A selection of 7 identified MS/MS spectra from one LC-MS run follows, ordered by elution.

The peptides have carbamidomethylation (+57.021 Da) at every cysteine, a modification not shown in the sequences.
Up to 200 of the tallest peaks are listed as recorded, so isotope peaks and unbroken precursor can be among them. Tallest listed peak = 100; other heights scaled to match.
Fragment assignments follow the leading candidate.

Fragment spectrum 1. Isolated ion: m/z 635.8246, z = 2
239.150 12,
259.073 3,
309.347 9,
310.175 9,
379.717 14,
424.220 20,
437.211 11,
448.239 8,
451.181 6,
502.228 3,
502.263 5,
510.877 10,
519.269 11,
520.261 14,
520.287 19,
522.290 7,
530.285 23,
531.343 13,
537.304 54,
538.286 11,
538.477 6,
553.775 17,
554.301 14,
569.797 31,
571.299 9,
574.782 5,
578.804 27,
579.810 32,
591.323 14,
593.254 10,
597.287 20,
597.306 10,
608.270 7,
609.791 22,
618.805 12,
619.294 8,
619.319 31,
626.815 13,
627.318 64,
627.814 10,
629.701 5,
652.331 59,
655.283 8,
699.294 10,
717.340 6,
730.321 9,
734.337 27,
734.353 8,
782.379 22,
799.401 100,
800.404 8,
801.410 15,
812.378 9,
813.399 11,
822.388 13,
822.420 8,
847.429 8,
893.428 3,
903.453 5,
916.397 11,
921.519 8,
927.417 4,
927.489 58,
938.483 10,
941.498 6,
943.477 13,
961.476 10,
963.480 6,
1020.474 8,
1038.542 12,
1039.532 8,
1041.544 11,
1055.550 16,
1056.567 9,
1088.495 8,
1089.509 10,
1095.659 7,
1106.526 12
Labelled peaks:
310.175	y2 +YK
424.220	y3 +N
537.304	y4 +L
652.331	y5 +D
799.401	y6 +F
927.489	y7 +K
1055.550	y8 +Q
578.804	y9++ +T
619.319	b5
734.353	b6 +D
847.429	b7 +L
961.476	b8 +N
782.379	y6-NH3
1038.542	y8-NH3
519.269	y8-H2O++
569.797	y9-H2O++
943.477	b8-H2O
1106.526	b9-H2O
553.775	b9-H2O++
591.323	a5
626.815	p-H2O++
627.318	p-NH3++
627.814	p-NH3++ iso1
800.404	y6 iso1
Ranking:
1) NTQKFDLNYK [99%]
Molecular formula: C57H87N15O18 | Calculated mass: 1269.6354 Da | Intensity explained: 53% | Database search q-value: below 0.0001 | Protein: 5'-nucleotidase, C-terminal domain (SAMN05444388_104104, A0A1M5MA65) | Measured neutral mass: 1269.635 Da | Order taken from the database: Y9-K10

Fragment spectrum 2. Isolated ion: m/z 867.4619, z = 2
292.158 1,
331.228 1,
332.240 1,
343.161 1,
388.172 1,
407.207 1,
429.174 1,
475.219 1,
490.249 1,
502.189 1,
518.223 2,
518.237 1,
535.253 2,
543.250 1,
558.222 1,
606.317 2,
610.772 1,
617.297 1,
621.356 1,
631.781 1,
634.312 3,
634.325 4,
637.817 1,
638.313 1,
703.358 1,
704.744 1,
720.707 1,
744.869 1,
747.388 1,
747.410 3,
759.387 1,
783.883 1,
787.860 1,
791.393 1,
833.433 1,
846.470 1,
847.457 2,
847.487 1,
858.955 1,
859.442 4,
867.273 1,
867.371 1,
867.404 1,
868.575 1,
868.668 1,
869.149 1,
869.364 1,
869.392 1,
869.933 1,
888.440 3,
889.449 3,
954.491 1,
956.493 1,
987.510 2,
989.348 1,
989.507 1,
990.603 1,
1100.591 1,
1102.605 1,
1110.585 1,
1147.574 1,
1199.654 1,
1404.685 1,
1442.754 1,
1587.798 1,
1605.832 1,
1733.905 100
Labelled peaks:
331.228	y3 +LAK
703.358	y6 +NEE
888.440	y8 +GQ
987.510	y9 +V
1100.591	y10 +L
1199.654	y11 +V
1442.754	y13 +NE
1605.832	y14 +Y
535.253	b4
634.325	b5 +V
747.410	b6 +L
846.470	b7 +V
637.817	b11++
1587.798	b14 +ELA
407.207	y7-H2O++
518.223	b4-NH3
617.297	b5-NH3
858.955	p-NH3++
1733.905	p
638.313	b11++ iso1
889.449	y8 iso1
Ranking:
1) KYNEVLVGQNEELAK [90%]
Molecular formula: C76H124N20O26 | Calculated mass: 1732.8996 Da | Intensity explained: 77% | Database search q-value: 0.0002 | Measured neutral mass: 1732.909 Da | Order taken from the database: N3-E4, G8-Q9, N10-E11, L13-A14

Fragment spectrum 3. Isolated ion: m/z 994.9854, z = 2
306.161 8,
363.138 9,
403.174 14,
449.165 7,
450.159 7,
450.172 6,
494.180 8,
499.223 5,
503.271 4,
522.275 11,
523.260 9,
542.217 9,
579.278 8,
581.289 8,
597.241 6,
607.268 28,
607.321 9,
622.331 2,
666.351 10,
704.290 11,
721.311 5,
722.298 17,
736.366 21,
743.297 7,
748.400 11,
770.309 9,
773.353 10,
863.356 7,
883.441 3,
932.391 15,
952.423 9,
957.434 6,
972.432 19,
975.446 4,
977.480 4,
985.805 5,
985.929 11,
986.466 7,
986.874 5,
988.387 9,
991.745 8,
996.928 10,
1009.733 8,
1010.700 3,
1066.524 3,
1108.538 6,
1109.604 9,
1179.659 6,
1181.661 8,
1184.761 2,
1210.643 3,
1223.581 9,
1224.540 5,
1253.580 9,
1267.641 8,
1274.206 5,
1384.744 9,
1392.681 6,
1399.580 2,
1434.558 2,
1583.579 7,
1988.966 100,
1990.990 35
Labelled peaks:
622.331	y5
736.366	y6 +N
883.441	y7 +F
1109.604	y9 +II
1210.643	y10 +T
748.400	y13++ +IDG
494.180	b4
607.268	b5 +I
722.298	b6 +D
704.290	b6-H2O
863.356	b8-NH3
975.446	b9-H2O
579.278	a5
986.466	p-NH3++
1988.966	p
Ranking:
1) EYSNIDGTIIFNTPNYK [99%]
Molecular formula: C90H133N21O30 | Calculated mass: 1987.9527 Da | Intensity explained: 38% | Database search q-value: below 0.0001 | Protein: Sporulation domain protein (Fjoh_1633, A5FJF0) | Measured neutral mass: 1987.956 Da | Order taken from the database: E1-N4, T13-K17

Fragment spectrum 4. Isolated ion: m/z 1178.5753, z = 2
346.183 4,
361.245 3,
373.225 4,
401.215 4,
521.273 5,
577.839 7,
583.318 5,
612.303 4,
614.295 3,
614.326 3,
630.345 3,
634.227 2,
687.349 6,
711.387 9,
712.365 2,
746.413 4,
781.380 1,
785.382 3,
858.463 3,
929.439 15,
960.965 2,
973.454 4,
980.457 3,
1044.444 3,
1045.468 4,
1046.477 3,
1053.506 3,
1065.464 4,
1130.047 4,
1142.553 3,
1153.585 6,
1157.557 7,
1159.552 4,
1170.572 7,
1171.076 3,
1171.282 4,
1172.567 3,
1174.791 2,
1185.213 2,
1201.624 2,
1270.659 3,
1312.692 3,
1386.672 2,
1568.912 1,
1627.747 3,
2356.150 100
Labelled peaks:
361.245	y3 +TIK
521.273	y4 +C
785.382	y6 +TY
929.439	y8 +GS
1157.557	y10 +ID
1270.659	y11 +I
1627.747	y14 +QDN
401.215	b4
1312.692	b12
711.387	b7-H2O
712.365	b7-NH3
373.225	a4
2356.150	p
Ranking:
1) VAMVQTVQDNIIDGSTYCTIK [90%]
Molecular formula: C100H166N26O35S2 | Calculated mass: 2355.1450 Da | Intensity explained: 58% | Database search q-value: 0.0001 | Protein: Lipoprotein (SAMN05444388_103141, A0A1M5KMV4) | Measured neutral mass: 2355.136 Da | Order taken from the database: V1-V4, Q5-V7, Q8-N10, G14-S15, T16-Y17, T19-K21

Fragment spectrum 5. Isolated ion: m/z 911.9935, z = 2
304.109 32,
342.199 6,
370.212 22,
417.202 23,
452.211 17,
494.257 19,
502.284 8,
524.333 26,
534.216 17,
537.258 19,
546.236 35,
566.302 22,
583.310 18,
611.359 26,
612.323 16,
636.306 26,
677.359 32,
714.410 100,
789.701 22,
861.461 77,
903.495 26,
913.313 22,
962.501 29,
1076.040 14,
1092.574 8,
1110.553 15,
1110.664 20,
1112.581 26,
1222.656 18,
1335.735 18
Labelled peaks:
524.333	y4
611.359	y5 +S
1222.656	y10
1335.735	y11 +L
714.410	b7
861.461	b8 +F
962.501	b9 +T
583.310	b6-H2O
342.199	int DLI
Ranking:
1) LASTDLIFTSYSIVHR [90%]
Molecular formula: C83H131N21O25 | Calculated mass: 1821.9625 Da | Intensity explained: 42% | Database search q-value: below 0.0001 | Protein: Non-specific serine/threonine protein kinase (Fjoh_1760, A5FJ22) | Measured neutral mass: 1821.972 Da | Order taken from the database: L1-D5, S10-Y11, I13-R16

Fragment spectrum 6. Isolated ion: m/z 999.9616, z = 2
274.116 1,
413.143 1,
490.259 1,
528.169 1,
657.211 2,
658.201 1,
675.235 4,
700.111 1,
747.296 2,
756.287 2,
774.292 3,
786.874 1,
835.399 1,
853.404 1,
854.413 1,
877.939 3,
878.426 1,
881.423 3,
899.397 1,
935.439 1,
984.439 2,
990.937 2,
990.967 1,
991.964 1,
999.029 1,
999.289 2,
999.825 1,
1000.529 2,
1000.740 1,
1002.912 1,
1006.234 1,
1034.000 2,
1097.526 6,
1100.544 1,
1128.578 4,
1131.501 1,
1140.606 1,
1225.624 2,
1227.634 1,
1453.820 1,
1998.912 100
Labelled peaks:
490.259	y4
853.404	y7 +YEA
984.439	y8 +M
1097.526	y9 +L
1225.624	y10 +K
877.939	y14++
935.439	y15++ +D
675.235	b5
774.292	b6 +V
835.399	y7-H2O
413.143	b3-H2O
528.169	b4-H2O
657.211	b5-H2O
756.287	b6-H2O
990.967	p-H2O++
1998.912	p
854.413	y7 iso1
Ranking:
1) EDWDEVKLMYEALDSR [90%]
Molecular formula: C87H131N21O31S | Calculated mass: 1997.9041 Da | Intensity explained: 81% | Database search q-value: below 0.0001 | Measured neutral mass: 1997.909 Da | Order taken from the database: W3-E5, Y10-A12, L13-R16

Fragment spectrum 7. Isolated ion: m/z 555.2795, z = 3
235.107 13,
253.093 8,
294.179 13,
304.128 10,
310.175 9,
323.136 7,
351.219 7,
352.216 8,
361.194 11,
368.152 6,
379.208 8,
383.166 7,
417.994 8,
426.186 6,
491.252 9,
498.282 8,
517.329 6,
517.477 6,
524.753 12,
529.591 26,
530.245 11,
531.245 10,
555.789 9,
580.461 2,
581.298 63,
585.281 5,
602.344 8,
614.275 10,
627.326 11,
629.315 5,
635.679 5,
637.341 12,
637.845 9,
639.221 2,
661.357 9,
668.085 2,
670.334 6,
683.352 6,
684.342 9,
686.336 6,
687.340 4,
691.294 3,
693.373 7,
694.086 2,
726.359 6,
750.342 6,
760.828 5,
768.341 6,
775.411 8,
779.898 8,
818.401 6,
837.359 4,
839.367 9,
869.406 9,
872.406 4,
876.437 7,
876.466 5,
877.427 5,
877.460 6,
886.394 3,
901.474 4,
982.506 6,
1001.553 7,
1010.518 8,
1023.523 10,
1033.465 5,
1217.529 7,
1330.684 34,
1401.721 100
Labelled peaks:
294.179	y2 +FK
775.411	y7
876.466	y8 +T
1023.523	y9 +F
637.341	y11++ +IH
1330.684	y12 +G
1401.721	y13 +A
1033.465	b10
379.208	y7-H2O++
750.342	b14-H2O++
235.107	a2
383.166	int GSTH
637.845	y11++ iso1
Ranking:
1) DFAGIHFTGSTHVFK [99%]
Molecular formula: C78H110N20O21 | Calculated mass: 1662.8154 Da | Intensity explained: 34% | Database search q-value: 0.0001 | Protein: L-glutamate gamma-semialdehyde dehydrogenase (SAMN05444388_101152, A0A1M5FX64) | Measured neutral mass: 1662.817 Da | Order taken from the database: D1-F2, I5-H6, G9-S10, T11-V13, F14-K15

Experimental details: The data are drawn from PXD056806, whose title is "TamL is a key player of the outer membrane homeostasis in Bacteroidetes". Derived from Flavobacterium johnsoniae. The study asks what the TamA-like lipoprotein TamL does in the Bacteroidota Flavobacterium johnsoniae, using an IPTG-controlled TamL depletion strain. Cells were grown with IPTG (TamL expressed) or without it (TamL depleted), and outer membrane fractions and outer membrane vesicles were compared by label-free proteomics, with lipidomics and pull-downs as further analyses. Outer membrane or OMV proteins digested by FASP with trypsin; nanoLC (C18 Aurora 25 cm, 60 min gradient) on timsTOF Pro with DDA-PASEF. Sample details: medium: CYE medium. Enzyme used for proteolysis: trypsin. Tandem mass spectra were obtained on timsTOF Pro.